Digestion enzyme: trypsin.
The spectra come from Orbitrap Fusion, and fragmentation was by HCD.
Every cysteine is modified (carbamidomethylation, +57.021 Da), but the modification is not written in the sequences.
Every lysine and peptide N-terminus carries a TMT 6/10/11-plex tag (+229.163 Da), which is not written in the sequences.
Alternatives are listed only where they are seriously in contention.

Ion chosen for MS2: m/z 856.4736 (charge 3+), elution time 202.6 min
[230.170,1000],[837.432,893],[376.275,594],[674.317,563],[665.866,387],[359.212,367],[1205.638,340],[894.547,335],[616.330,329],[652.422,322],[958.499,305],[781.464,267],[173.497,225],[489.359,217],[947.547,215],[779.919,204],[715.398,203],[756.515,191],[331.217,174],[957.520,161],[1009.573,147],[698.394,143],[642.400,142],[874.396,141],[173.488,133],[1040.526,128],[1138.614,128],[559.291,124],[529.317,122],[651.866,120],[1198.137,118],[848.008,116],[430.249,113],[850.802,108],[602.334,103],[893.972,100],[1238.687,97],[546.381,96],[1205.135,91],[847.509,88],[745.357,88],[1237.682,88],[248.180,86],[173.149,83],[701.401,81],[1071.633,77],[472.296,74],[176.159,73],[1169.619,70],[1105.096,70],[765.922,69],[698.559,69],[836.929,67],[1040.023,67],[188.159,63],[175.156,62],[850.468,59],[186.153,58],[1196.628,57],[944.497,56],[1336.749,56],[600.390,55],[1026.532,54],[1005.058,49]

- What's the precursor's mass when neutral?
  Using (m/z − 1.00728) × 3, the mass is 2566.399 Da.

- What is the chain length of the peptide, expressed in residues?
  16 residues.

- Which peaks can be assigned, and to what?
  230.170 is intact tag; 331.217 is a1; 359.212 is b1; 376.275 is y1; 430.249 is b2; 489.359 is y2; 559.291 is b3; 616.330 is b7²⁺; 652.422 is y3; 665.866 is b8²⁺; 674.317 is b4; 715.398 is b9²⁺; 745.357 is b5; 779.919 is b10²⁺; 781.464 is y4; 837.432 is b11²⁺; 847.509 is y10²⁺; 848.008 is y10²⁺+i; 850.468 is prec-H2O³⁺; 850.802 is prec-NH3³⁺; 874.396 is b6; 893.972 is b12²⁺; 894.547 is y5; 947.547 is y12²⁺; 958.499 is b13²⁺; 1005.058 is y13²⁺; 1009.573 is y6; 1040.023 is b14²⁺; 1040.526 is b14²⁺+i; 1105.096 is y15²⁺; 1138.614 is y7; 1237.682 is y8; 1238.687 is y8+i; 1336.749 is y9

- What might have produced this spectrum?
  EAEDAEKVVEDIEYLK
Estimated confidence: 0.99
Also possible: none in contention

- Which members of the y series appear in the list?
  y1, y2, y3, y4, y5, y6, y7, y8, y9, y10, y12, y13 and y15.